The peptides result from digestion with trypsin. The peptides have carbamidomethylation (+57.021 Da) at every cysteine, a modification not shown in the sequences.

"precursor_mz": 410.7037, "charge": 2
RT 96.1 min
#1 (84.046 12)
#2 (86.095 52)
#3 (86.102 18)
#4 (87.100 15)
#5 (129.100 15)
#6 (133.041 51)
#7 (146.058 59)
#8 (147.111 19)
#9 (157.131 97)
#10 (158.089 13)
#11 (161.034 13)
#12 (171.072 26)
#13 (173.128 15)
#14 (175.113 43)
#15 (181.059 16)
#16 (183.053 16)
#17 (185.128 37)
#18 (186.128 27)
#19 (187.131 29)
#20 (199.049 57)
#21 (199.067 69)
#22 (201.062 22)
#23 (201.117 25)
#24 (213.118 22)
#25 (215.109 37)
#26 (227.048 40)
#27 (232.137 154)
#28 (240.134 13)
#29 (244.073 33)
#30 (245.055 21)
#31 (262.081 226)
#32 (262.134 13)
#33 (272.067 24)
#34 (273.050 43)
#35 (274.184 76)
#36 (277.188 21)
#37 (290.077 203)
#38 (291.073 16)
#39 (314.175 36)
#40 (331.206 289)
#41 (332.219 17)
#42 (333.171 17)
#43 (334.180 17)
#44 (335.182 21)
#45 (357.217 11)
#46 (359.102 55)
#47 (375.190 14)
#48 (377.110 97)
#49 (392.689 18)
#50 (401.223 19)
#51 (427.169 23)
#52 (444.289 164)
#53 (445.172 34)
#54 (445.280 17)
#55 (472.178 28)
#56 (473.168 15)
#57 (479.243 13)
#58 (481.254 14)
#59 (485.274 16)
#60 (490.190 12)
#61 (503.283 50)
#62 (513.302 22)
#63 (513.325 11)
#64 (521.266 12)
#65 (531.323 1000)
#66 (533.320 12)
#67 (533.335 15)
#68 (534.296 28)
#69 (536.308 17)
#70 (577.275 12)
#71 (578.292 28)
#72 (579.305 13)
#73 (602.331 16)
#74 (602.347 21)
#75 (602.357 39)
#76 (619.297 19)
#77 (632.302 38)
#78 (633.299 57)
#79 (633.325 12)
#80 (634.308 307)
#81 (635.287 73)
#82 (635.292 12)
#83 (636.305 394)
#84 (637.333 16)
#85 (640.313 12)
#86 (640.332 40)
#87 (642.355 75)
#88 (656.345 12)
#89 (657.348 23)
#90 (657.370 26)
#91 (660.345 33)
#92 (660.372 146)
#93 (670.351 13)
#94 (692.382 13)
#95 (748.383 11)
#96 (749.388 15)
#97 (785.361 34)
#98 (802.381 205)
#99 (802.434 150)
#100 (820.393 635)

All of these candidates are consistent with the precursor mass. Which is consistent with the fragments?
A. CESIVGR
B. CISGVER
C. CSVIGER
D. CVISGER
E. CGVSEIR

Option A, CESIVGR. Count of matched b and y ions: 8 for A, 1 for B, 1 for C, 1 for D and 1 for E.

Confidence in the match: probable
Explained peaks:
* 86.095 = immonium L/I
* 133.041 = a1
* 158.089 = y1-NH3
* 215.109 = y2-NH3
* 232.137 = y2
* 262.081 = a2
* 272.067 = b2-H2O
* 290.077 = b2
* 314.175 = y3-NH3
* 331.206 = y3
* 359.102 = b3-H2O
* 377.110 = b3
* 444.289 = y4
* 472.178 = b4-H2O
* 490.190 = b4
* 513.302 = y5-H2O
* 531.323 = y5
* 642.355 = y6-H2O
* 660.372 = y6
* 820.393 = p